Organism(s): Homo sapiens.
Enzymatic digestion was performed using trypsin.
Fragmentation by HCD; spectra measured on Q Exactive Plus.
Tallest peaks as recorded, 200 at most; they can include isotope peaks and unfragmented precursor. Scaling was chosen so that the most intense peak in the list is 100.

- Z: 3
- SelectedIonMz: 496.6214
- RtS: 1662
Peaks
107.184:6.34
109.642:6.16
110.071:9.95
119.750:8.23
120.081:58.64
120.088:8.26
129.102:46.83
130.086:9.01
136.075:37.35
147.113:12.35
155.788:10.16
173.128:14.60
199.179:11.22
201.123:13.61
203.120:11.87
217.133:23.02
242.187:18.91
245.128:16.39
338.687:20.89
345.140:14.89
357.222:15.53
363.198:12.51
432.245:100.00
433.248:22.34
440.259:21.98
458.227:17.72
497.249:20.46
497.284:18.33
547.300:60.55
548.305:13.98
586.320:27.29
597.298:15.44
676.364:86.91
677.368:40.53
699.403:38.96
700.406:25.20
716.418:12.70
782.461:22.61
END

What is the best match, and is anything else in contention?
- LKSQEIIPFPSTK, near certain

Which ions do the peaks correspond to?
imm F	120.081
y1-18	129.102
y1-17	130.086
y1	147.113
int PF-28	217.133
b2	242.187
int PF	245.128
y6(2+)	338.687
int SQE	345.140
y4	432.245
y4 iso1	433.248
int SQEI	458.227
b5	586.320
y6	676.364
y6 iso1	677.368
b6	699.403
b6 iso1	700.406

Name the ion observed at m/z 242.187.
m/z 242.187 is due to b2, that is, the first 2 residues (LK), charge 1+.

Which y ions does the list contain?
y1, y4 and y6.